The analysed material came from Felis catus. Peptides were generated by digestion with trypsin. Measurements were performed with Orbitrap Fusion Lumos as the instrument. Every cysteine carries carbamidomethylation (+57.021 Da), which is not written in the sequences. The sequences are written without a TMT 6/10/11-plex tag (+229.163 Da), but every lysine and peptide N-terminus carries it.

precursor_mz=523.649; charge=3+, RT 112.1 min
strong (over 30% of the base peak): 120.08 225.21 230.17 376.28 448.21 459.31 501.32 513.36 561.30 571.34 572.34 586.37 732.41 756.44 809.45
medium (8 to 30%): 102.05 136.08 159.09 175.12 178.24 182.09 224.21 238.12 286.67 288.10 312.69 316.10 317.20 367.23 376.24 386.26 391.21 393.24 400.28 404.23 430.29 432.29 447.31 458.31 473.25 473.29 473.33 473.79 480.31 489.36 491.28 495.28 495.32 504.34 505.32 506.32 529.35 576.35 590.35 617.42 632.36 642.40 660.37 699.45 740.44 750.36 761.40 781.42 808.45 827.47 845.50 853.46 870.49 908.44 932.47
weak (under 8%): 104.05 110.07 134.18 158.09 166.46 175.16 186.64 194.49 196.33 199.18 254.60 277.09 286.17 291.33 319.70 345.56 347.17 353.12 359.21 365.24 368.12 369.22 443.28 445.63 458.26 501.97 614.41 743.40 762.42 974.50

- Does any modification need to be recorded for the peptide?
  None to report.

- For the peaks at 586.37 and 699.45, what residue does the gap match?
  Gap 113.08: leucine or isoleucine (L/I), residue mass 113.08.

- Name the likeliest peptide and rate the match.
  AVLENNLGAAVLR
Match confidence: very strong

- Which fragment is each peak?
    102.05 immonium E
  158.09 y1-NH3
  175.12 y1
  230.17 whole tag
  400.28 b2
  458.31 y4
  513.36 b3
  529.35 y5
  586.37 y6
  614.41 a4
  642.40 b4
  699.45 y7
  756.44 b5
  853.46 b6-NH3
  870.49 b6

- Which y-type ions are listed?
  y1, y4, y5, y6 and y7.

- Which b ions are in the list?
  b2, b3, b4, b5 and b6.